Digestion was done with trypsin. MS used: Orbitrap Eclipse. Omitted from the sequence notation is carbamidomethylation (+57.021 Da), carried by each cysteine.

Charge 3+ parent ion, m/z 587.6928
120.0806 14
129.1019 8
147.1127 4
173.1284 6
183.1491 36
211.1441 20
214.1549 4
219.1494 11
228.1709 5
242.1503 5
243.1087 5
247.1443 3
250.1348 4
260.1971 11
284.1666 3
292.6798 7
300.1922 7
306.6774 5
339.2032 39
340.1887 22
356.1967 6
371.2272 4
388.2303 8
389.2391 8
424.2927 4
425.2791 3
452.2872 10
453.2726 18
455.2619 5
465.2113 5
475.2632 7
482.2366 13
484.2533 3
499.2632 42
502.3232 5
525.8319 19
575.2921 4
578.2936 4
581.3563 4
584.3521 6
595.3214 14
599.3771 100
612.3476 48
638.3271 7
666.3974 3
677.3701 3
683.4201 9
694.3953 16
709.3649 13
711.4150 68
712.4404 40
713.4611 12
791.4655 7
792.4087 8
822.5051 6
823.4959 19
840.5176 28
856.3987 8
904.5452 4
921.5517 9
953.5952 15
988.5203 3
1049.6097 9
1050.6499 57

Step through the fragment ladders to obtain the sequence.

The uncharged mass of the precursor at m/z 587.6928 (3+) is 1760.057 Da.

Start at 19.018 (water plus a proton) and follow the y series from the C-terminus:
y1 147.1127: +128.0949 = K
y2 260.1971: +113.0844 = L/I
y3 389.2391: +129.0420 = E
y4 502.3232: +113.0841 = L/I
y5 599.3771: +97.0539 = P
y7 840.5176: +241.1405 = a gap that fits L/I + Q (order open)
y8 953.5952: +113.0776 = L/I
y9 1050.6499: +97.0547 = P
Spacing between the final y ion and MH+: 710.41 = an open gap

b series read N-terminus first; origin at a proton (1.007):
b 499.2632: +498.2559 = an open gap
b 612.3476: +113.0844 = L/I
b 711.4150: +99.0674 = V
b 921.5517: +210.1367 = a gap that fits L/I + P (order open)
b 1049.6097: +128.0580 = Q

The complement of y 599.3771 lies 113.08 from b 1049.6097: L/I

What the steps support is {498.2559}LVPLQLPLELK; they leave the rest open. L stands for leucine or isoleucine, which have the same mass.

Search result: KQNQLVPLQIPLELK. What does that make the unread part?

KQNQ weighs 498.255, for the gap of 498.2559.
Its calculated mass is 1760.056 Da, and the precursor gives 1760.057.

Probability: 0.99
Annotated peaks:
y(5)	599.3771
b(6)	711.4150
y(9)	1050.6499
b(5)	612.3476
b(4)	499.2632
internal PLQ	339.2032
internal PL-CO	183.1491
y(7)	840.5176
internal PLE	340.1887
internal PL	211.1441
y(7)-NH3	823.4959
y(9) 2+	525.8319
internal IPLE	453.2726
b(6)-NH3	694.3953
y(8)	953.5952
b(2)-H2O 2+	120.0806
b(5)-NH3	595.3214
b(4)-NH3	482.2366
y(2)	260.1971
internal PLQI	452.2872
b(8)	921.5517
b(9)	1049.6097
a(6)	683.4201
y(1)-H2O	129.1019
y(3)	389.2391
y(5) 2+	300.1922
a(5)	584.3521
y(7)-H2O	822.5051
internal QN	243.1087
internal QL	242.1503
y(4)	502.3232
internal NQLV	455.2619
b(5) 2+	306.6774
y(1)	147.1127
y(3)-H2O	371.2272
b(4) 2+	250.1348
internal QL-CO	214.1549
internal QNQL	484.2533